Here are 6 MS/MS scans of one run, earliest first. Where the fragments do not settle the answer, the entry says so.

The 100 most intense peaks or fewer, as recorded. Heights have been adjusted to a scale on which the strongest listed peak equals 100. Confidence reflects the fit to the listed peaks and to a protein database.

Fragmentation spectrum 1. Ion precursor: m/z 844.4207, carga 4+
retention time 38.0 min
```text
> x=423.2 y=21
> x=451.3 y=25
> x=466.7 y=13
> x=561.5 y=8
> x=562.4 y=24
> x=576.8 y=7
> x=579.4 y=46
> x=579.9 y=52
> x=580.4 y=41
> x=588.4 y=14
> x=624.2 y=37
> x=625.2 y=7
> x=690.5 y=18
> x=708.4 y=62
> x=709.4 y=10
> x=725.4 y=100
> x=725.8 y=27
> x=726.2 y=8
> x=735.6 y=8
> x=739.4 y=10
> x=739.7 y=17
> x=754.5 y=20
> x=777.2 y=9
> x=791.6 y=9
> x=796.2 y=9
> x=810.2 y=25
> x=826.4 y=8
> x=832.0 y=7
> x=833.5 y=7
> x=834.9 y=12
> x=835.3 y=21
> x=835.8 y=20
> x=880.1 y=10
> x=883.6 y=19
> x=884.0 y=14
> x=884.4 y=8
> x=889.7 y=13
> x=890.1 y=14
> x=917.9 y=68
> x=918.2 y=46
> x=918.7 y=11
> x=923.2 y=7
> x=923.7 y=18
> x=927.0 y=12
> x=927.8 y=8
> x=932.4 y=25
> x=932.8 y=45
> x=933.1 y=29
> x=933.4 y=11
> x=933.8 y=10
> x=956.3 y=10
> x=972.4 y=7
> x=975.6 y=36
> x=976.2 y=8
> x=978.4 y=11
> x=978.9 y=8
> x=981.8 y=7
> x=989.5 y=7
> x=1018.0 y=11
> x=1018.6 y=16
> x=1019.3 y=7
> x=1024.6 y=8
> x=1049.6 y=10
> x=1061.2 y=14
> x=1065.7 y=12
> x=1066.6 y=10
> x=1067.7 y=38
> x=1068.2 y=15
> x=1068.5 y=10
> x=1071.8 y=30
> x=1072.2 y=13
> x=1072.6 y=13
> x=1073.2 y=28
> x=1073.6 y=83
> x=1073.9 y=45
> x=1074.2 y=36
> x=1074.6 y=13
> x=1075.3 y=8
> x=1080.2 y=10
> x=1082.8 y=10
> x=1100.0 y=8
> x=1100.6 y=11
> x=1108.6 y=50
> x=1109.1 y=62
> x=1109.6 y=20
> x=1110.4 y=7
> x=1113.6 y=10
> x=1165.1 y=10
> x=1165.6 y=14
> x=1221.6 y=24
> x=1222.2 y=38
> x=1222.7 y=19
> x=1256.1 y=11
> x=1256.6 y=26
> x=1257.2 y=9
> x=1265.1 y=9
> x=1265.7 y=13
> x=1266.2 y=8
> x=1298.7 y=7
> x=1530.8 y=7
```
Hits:
* (tmtpro)-HGENANGESGQSTNREQDLLSHEQK(tmtpro) picked at isotope +1, 0.50
* (tmtpro)-HGENAN(deam)GESGQSTNREQDLLSHEQK(tmtpro), 0.25
* (tmtpro)-HGENANGESGQSTN(deam)REQDLLSHEQK(tmtpro), 0.05
Explained peaks (top candidate): 423.2 (y4++), 451.3 (y1), 466.7 (y5++), 561.5 (y2-H2O), 562.4 (y2-NH3), 579.4 (y2), 579.9 (y7++), 708.4 (y3), 709.4 (y3 isotope), 725.4 (y16+++ or b4-NH3), 932.4 (y5), 932.8 (b23+++), 1108.6 (b18++), 1113.6 (b8), 1165.1 (b19++), 1221.6 (b20++), 1256.1 (b21-H2O++), 1265.1 (b21++), 1530.8 (y10)

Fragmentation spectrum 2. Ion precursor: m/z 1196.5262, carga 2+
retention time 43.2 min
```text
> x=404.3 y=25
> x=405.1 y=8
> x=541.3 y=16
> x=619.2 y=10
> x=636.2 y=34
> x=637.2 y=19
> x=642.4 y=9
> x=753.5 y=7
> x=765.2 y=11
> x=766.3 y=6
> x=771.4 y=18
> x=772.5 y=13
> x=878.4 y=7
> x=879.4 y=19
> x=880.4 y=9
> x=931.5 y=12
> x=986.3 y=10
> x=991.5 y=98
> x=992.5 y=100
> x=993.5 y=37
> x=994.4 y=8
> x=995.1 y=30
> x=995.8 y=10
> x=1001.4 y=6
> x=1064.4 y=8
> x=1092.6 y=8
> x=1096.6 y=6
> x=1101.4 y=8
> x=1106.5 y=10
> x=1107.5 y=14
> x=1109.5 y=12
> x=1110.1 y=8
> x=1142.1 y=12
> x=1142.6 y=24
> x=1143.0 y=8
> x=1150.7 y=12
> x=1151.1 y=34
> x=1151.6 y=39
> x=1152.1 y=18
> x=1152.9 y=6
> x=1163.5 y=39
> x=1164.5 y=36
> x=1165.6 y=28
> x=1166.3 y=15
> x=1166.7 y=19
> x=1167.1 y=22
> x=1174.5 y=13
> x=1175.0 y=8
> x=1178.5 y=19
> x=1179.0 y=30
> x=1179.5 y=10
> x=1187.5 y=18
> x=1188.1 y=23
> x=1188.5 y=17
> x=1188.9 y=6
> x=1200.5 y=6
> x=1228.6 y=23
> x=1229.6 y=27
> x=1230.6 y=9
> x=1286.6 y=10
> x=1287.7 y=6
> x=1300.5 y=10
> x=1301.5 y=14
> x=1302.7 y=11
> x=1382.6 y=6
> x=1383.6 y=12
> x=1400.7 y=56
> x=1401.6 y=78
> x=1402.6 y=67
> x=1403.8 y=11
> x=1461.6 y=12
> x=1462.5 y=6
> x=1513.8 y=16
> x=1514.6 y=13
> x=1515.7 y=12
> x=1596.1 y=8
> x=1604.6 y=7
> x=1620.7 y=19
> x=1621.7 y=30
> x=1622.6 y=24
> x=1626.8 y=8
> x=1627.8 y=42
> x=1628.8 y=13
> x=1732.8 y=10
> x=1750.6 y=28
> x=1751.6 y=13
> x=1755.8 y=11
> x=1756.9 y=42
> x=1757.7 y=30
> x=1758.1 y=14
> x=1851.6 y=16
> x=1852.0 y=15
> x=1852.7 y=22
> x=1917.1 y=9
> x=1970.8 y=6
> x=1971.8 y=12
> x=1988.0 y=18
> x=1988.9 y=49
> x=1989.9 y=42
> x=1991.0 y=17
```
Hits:
* (tmtpro)-VHTEC(cam)C(cam)HGDLLEC(cam)ADDR picked at isotope +1, 0.99
Explained peaks: 404.3 (b1), 541.3 (b2), 619.2 (y5-NH3), 636.2 (y5), 637.2 (y5 isotope), 642.4 (b3), 753.5 (b4-H2O), 765.2 (y6), 766.3 (y6 isotope), 771.4 (b4), 878.4 (y7), 931.5 (b5), 991.5 (y8), 1106.5 (y9), 1163.5 (y10), 1200.5 (a7), 1228.6 (b7), 1300.5 (y11), 1382.6 (b9-H2O), 1400.7 (b9), 1513.8 (b10), 1514.6 (b10 isotope), 1620.7 (y13), 1626.8 (b11), 1755.8 (b12), 1970.8 (y16-NH3)

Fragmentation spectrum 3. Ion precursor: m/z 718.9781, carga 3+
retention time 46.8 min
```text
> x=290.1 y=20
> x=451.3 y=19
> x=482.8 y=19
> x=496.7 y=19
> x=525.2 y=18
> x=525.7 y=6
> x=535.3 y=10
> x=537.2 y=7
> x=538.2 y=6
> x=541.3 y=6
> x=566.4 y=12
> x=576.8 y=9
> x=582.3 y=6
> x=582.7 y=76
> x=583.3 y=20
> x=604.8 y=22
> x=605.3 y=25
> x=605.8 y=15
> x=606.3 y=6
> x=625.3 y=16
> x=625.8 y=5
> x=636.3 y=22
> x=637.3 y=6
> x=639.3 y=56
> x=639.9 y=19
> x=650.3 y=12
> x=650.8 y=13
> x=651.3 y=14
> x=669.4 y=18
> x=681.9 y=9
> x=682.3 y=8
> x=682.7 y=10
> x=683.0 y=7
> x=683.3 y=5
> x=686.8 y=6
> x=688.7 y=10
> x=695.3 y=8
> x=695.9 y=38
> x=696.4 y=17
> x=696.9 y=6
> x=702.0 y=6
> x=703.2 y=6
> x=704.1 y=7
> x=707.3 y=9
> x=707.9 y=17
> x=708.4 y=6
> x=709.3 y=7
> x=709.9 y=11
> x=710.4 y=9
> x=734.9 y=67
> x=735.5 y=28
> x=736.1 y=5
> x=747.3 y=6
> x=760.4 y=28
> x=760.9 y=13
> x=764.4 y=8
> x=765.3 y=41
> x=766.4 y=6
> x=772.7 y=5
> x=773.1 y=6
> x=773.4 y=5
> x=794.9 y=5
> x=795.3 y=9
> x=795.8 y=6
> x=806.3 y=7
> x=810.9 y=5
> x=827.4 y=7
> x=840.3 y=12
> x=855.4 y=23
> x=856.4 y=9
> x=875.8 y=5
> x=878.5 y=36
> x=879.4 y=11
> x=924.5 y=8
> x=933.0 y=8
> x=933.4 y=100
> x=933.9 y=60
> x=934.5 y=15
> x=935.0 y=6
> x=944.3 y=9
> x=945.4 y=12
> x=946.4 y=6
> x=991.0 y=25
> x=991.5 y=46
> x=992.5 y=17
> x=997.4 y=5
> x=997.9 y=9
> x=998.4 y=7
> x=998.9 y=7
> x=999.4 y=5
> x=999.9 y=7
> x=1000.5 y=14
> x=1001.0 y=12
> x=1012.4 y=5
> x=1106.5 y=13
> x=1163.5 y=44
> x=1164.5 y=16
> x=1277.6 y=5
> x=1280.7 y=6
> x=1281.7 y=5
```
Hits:
* (tmtpro)-TEC(cam)C(cam)HGDLLEC(cam)ADDR, 0.99
Explained peaks: 290.1 (y2), 496.7 (b5++ or y8++), 525.2 (b6++), 535.3 (b2), 582.3 (y10++), 636.3 (y5), 637.3 (y5 isotope), 639.3 (b8++), 650.8 (y11++), 695.3 (b3), 695.9 (b9++), 747.3 (y6-H2O), 760.4 (b10++), 765.3 (y6), 766.4 (y6 isotope), 810.9 (y13++), 827.4 (a4), 840.3 (b11++), 855.4 (b4), 856.4 (b4 isotope), 878.5 (y7), 879.4 (y7 isotope), 933.4 (b13++), 991.0 (b14++), 1106.5 (y9), 1163.5 (y10), 1277.6 (b8)

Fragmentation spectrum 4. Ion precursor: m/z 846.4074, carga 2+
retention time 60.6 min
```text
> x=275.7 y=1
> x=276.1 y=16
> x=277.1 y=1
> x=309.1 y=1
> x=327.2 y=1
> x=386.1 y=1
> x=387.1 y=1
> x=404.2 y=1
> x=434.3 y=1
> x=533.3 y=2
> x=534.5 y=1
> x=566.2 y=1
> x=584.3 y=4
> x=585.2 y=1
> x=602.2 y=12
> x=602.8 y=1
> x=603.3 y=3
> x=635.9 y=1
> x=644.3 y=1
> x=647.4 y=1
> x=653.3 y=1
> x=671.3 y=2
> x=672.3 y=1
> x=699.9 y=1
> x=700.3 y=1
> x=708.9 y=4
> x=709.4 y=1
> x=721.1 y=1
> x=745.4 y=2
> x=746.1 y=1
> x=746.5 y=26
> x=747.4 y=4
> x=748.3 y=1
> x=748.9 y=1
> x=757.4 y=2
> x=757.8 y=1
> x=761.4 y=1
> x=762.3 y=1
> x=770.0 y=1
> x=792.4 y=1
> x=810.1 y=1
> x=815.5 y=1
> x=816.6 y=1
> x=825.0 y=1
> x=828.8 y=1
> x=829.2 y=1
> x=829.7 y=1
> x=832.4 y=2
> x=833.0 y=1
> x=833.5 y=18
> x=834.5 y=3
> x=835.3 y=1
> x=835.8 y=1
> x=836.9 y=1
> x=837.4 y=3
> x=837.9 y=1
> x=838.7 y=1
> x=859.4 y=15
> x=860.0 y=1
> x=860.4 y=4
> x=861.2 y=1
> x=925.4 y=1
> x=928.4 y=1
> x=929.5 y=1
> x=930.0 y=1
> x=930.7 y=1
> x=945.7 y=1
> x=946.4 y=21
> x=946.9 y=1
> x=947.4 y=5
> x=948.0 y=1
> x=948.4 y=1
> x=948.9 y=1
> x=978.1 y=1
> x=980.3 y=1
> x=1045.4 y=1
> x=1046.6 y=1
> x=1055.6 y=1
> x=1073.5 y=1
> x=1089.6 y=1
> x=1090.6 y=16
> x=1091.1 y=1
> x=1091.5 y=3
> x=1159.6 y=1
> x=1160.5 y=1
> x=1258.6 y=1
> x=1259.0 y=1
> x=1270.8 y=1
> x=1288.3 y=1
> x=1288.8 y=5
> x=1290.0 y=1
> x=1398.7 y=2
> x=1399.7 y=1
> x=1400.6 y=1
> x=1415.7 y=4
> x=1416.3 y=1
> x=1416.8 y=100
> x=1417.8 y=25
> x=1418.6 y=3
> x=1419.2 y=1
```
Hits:
* (tmtpro)-EVNVSPC(cam)PTQPC(cam), 0.99
Explained peaks: 276.1 (y2), 584.3 (y5-H2O), 602.2 (y5), 745.4 (y6-NH3), 746.5 (b4), 747.4 (b4 isotope), 833.5 (b5), 834.5 (b5 isotope), 837.4 (p-H2O++), 859.4 (y7), 946.4 (y8), 1090.6 (b7), 1288.8 (b9), 1416.8 (b10), 1417.8 (b10 isotope)

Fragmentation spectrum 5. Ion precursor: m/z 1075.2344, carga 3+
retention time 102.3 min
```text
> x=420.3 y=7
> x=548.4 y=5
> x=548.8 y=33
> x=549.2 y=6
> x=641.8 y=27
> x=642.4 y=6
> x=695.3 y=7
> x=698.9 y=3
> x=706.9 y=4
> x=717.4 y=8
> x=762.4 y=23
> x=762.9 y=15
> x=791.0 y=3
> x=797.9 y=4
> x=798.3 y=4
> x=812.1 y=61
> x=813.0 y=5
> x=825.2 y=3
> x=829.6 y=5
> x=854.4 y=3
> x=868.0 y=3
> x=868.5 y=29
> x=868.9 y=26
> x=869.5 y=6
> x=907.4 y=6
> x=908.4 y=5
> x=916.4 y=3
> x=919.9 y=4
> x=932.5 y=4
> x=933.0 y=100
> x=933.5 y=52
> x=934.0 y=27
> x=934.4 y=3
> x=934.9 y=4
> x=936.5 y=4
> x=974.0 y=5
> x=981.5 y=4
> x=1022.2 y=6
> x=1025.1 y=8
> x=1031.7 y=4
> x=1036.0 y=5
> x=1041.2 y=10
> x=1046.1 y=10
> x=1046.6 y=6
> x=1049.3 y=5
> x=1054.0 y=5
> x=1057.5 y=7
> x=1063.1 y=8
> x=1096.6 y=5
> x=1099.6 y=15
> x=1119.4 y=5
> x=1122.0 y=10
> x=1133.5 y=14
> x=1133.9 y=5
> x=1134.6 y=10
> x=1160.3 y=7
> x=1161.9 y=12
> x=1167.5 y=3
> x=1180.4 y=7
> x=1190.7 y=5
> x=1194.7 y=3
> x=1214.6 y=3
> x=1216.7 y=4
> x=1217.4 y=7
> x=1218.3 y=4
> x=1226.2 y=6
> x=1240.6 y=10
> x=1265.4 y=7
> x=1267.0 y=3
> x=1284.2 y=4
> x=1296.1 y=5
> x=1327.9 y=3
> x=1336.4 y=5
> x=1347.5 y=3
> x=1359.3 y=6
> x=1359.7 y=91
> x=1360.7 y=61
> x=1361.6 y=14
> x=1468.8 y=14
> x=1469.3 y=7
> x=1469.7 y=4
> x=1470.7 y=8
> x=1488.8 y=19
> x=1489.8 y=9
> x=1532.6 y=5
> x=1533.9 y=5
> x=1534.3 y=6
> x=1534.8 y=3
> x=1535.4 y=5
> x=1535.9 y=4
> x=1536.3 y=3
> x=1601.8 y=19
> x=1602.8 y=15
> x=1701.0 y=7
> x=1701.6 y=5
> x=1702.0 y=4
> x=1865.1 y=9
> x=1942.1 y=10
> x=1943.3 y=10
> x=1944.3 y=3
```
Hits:
* (tmtpro)-DEK(tmtpro)N(deam)ADLQVLEPEPELVYEDLR, 0.98
Explained peaks: 420.3 (b1), 548.8 (b4++), 549.2 (b2), 641.8 (b6++), 695.3 (y5), 762.4 (b8++), 812.1 (b9++), 868.5 (b10++), 907.4 (y7), 908.4 (y7 isotope), 933.0 (b11++), 1046.1 (b13++), 1096.6 (b4), 1122.0 (y19++), 1133.5 (y9), 1265.4 (b17++), 1359.7 (y11), 1360.7 (y11 isotope), 1468.8 (b20++), 1488.8 (y12), 1489.8 (y12 isotope), 1601.8 (y13), 1602.8 (y13 isotope), 1701.0 (y14), 1865.1 (b11), 1942.1 (y16), 1943.3 (y16 isotope)

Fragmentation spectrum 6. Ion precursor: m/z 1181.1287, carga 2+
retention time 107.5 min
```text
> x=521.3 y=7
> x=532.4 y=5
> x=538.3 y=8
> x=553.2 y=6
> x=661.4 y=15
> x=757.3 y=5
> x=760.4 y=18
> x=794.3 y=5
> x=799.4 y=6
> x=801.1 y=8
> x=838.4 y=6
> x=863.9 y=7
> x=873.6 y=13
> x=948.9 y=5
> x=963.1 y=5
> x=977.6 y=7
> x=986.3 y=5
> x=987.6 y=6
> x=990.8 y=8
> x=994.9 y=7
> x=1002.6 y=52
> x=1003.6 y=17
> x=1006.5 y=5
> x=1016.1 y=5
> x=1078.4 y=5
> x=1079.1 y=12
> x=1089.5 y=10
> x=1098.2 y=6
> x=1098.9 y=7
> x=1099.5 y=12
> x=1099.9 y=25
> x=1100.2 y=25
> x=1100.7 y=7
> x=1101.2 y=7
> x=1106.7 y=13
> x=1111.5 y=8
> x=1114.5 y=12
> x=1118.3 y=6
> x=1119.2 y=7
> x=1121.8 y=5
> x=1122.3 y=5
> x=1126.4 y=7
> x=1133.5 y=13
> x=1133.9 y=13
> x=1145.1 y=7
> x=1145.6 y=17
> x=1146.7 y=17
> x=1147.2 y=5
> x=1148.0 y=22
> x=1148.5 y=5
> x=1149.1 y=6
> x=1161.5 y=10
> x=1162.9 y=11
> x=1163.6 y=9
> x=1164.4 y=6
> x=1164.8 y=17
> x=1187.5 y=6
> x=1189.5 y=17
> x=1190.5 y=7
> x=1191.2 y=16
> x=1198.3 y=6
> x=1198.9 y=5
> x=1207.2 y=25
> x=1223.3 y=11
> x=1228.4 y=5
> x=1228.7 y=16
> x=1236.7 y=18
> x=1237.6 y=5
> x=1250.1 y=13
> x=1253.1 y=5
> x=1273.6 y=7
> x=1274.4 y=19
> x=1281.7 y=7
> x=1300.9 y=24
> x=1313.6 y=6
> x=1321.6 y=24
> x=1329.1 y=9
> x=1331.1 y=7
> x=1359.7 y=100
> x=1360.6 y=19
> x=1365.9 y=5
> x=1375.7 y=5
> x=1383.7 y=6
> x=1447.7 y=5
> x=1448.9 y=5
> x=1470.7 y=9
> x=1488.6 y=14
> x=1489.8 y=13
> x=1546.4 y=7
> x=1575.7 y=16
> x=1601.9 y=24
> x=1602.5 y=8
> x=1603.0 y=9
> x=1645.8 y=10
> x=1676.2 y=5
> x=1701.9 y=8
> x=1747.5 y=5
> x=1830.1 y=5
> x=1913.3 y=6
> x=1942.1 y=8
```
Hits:
* (tmtpro)-DLQVLEPEPELVYEDLR, 0.99
Explained peaks: 532.4 (y4), 661.4 (b3), 760.4 (b4), 794.3 (y6), 873.6 (b5), 1002.6 (b6), 1003.6 (b6 isotope), 1099.5 (b7), 1133.5 (y9), 1228.7 (b8), 1359.7 (y11), 1360.6 (y11 isotope), 1470.7 (y12-H2O), 1488.6 (y12), 1601.9 (y13), 1830.1 (b13), 1942.1 (y16)

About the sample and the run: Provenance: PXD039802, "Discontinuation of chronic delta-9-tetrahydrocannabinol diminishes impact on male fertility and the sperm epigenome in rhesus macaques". Organism(s): Macaca mulatta. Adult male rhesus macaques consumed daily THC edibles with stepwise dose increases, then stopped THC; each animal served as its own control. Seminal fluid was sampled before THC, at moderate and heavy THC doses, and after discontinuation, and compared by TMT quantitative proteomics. Conditions of this sample: run type: fraction series; material: seminal fluid; mixed conditions: pre-THC, moderate THC, heavy THC and post-discontinuation samples plus pooled reference. Digestion protease: trypsin. The experiment used Orbitrap Fusion as its mass spectrometer. Fragment m/z values are accurate only to about 0.5.